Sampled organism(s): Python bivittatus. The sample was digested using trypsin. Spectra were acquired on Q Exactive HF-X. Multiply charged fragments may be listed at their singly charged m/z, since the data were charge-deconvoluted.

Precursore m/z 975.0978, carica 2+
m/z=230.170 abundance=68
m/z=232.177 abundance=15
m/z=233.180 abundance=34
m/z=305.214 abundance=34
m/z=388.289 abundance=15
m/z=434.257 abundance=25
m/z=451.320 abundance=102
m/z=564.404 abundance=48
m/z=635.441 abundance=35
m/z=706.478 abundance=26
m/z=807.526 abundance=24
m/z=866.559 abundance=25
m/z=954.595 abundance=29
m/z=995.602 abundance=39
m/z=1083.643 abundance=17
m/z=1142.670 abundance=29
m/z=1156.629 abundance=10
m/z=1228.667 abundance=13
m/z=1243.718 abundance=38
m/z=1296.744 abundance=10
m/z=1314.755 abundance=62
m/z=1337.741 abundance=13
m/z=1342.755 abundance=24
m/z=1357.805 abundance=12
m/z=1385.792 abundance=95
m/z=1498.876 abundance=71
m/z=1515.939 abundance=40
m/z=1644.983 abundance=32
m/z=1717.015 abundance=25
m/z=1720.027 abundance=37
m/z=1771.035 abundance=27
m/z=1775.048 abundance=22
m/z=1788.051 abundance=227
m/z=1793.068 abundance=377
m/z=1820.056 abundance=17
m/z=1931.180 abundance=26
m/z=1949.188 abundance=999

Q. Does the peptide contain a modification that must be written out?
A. Yes, record a TMTpro tag on the N-terminus, a TMTpro tag on K2 and a TMTpro tag on K9.

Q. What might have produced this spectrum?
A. [TMTpro]-EK[TMTpro]EFTAALK[TMTpro]
ID confidence: very strong

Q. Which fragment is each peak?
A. 305.214: whole tag | 434.257: b1 | 451.320: y1 | 564.404: y2 | 635.441: y3 | 706.478: y4 | 807.526: y5 | 866.559: b2 | 954.595: y6 | 995.602: b3 | 1083.643: y7 | 1142.670: b4 | 1243.718: b5 | 1296.744: b6-H2O | 1314.755: b6 | 1357.805: a7 | 1385.792: b7 | 1498.876: b8 | 1515.939: y8 | 1949.188: parent

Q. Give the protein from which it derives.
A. Aldehyde dehydrogenase (ALDH3A2, A0A9F3QRN0), residues 41 to 49.

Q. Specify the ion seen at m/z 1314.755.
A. The annotation at m/z 1314.755 is b6, which stands for the first 6 residues (EKEFTA), charge 1+.

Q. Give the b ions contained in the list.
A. b1, b2, b3, b4, b5, b6, b7 and b8.

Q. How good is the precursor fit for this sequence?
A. Expected m/z 975.0980; deviation -0.2 ppm.